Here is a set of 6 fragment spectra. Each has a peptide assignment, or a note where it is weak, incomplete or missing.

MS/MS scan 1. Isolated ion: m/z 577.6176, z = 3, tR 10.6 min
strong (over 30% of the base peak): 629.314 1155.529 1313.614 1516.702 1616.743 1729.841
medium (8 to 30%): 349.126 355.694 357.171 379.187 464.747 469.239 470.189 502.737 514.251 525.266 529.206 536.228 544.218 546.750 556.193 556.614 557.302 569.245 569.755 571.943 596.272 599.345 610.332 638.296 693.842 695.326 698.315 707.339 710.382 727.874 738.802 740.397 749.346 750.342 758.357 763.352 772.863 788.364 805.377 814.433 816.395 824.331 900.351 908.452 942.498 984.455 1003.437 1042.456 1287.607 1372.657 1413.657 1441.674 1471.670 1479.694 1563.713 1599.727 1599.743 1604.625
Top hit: unidentified
Precursor neutral mass: 1729.831 Da

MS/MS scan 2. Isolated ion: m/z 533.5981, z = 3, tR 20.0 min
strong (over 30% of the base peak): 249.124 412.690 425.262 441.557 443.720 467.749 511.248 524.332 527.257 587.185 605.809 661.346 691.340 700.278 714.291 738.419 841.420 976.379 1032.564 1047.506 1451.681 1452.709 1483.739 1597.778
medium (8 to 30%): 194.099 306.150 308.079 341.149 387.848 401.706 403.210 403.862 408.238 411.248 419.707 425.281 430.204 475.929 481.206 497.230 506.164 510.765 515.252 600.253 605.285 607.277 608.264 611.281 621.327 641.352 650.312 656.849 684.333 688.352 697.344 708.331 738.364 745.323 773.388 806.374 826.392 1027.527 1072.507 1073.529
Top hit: FELHC(cam)SSDVVHIR - probable
Cleavages seen: 8 of 12; Precursor neutral mass: 1597.772 Da
Annotation: 249.124 is a2, 403.862 is y10^3, 408.238 is y3-17, 425.262 is y3, 441.557 is y11^3, 524.332 is y4, 527.257 is b4, 605.285 is y10^2, 738.419 is y6, 976.379 is b8, 1072.507 is y9, 1451.681 is y12

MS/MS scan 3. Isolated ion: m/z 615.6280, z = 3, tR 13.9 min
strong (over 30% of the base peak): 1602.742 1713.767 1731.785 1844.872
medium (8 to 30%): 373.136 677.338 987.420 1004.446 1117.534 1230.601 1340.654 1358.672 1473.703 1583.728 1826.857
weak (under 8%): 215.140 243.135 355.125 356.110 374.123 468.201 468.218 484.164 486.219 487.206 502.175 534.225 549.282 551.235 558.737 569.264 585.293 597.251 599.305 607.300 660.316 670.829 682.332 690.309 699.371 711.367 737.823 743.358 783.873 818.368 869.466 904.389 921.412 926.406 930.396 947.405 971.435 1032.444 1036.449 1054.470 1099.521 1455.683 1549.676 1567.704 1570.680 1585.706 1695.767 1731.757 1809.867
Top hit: LEENENLEDKDGGRAR - favoured
Precursor neutral mass: 1843.862 Da
Annotation: 215.140 is a2, 243.135 is b2, 355.125 is int. EEN-18, 373.136 is int. EEN, 486.219 is b4, 502.175 is int. EENE, 597.251 is b5-18, 607.300 is y11-17^2, 971.435 is b8, 1455.683 is y13-18, 1473.703 is y13, 1585.706 is y14-17, 1602.742 is y14, 1713.767 is y15-18, 1731.785 is y15, 1844.872 is parent

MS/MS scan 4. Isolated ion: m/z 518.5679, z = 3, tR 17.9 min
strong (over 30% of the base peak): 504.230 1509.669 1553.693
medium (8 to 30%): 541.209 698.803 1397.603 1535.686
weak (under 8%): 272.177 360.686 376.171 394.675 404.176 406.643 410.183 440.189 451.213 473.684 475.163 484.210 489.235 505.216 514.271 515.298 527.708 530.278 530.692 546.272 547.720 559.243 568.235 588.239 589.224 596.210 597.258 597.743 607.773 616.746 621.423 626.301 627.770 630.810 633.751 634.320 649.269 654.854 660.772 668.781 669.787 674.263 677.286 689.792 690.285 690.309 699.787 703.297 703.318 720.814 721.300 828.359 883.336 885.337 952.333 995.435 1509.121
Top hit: unidentified
Precursor neutral mass: 1552.682 Da

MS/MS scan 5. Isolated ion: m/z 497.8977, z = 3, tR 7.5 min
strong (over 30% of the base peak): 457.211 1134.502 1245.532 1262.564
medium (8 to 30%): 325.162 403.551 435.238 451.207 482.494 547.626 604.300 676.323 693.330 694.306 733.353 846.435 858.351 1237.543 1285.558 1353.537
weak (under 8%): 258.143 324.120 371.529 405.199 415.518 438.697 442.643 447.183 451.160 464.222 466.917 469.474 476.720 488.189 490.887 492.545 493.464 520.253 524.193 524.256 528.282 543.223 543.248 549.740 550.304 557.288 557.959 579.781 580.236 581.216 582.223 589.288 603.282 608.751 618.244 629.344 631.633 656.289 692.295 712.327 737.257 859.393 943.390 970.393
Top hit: no confident match
Precursor neutral mass: 1490.671 Da

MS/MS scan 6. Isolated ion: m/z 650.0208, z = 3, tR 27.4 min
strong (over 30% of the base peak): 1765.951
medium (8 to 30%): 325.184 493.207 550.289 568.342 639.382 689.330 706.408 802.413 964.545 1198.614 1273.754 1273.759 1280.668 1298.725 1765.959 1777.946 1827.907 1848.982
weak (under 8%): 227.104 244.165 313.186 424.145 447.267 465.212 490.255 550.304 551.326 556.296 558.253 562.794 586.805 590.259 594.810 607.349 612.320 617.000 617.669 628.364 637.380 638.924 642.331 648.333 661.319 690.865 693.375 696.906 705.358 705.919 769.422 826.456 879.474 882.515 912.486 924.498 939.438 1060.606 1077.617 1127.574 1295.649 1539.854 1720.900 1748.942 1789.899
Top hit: no confident match
Precursor neutral mass: 1947.041 Da

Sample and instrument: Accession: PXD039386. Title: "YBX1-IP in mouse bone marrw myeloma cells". Sample from Mus musculus. Proteins interacting with YBX1 were immunoprecipitated from total lysate of mouse bone marrow myeloma cells using a YBX1 antibody and identified by mass spectrometry. The protease here was trypsin. Measured on Q Exactive HF (CID).